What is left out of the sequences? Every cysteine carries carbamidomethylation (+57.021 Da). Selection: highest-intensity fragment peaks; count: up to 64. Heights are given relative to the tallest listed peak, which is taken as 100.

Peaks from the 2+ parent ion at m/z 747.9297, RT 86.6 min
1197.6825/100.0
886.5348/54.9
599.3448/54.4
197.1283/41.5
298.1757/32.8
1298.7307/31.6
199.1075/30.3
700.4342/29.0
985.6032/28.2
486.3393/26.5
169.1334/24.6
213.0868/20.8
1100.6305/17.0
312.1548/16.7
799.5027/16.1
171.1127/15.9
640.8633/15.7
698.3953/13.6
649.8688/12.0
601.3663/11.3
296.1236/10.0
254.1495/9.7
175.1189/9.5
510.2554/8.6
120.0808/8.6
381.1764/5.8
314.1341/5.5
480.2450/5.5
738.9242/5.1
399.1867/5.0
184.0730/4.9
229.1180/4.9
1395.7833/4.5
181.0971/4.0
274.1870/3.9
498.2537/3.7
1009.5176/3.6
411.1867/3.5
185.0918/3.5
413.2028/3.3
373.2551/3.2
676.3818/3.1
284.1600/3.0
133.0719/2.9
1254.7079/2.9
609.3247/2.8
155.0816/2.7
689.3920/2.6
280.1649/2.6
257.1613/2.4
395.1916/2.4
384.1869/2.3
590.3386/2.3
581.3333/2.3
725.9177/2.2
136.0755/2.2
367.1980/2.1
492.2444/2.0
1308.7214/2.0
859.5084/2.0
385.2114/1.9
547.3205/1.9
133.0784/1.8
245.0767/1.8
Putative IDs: {"VPTPDVSVVDLVVR": "99%"}
PTMs: none; Formula: C67H115N17O21; Share of listed intensity explained: 91%; Bonds covered: 13 of 13; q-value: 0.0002; Measured neutral mass: 1493.845 Da; Order not fixed by the main ion series: none
Explained peaks: 175.12 = y(1), 274.19 = y(2), 373.26 = y(3), 486.34 = y(4), 601.37 = y(5), 700.43 = y(6), 799.50 = y(7), 886.53 = y(8), 985.60 = y(9), 1100.63 = y(10), 1197.68 = y(11), 599.34 = y(11)^2, 1298.73 = y(12), 649.87 = y(12)^2, 1395.78 = y(13), 698.40 = y(13)^2, 197.13 = b(2), 298.18 = b(3), 510.26 = b(5), 609.32 = b(6), 1009.52 = b(10), 257.16 = y(2)-NH3, 590.34 = y(11)-H2O^2, 640.86 = y(12)-H2O^2, 689.39 = y(13)-H2O^2, 280.16 = b(3)-H2O, 492.24 = b(5)-H2O, 169.13 = a(2), 581.33 = a(6), 738.92 = parent-H2O^2, 171.11 = PT-CO internal, 181.10 = PT-H2O internal, 185.09 = PD-CO internal, 199.11 = PT internal, 213.09 = PD internal, 229.12 = DL internal, 296.12 = TPD-H2O internal, 312.15 = PDV internal, 314.13 = TPD internal, 399.19 = PDVS internal, 411.19 = PTPD internal, 413.20 = TPDV internal, 498.25 = PDVSV internal

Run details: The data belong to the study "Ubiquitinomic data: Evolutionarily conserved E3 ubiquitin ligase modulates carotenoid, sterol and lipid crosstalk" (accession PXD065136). The analysed material came from Phaffia rhodozyma. Sample details: strain: CBS 6938; material: cells; time: 12 h culture; extract: K-ε-GG ubiquitin remnant peptide enrichment. Digested with trypsin. For these measurements the instrument was Q Exactive HF-X and fragmentation was done by HCD.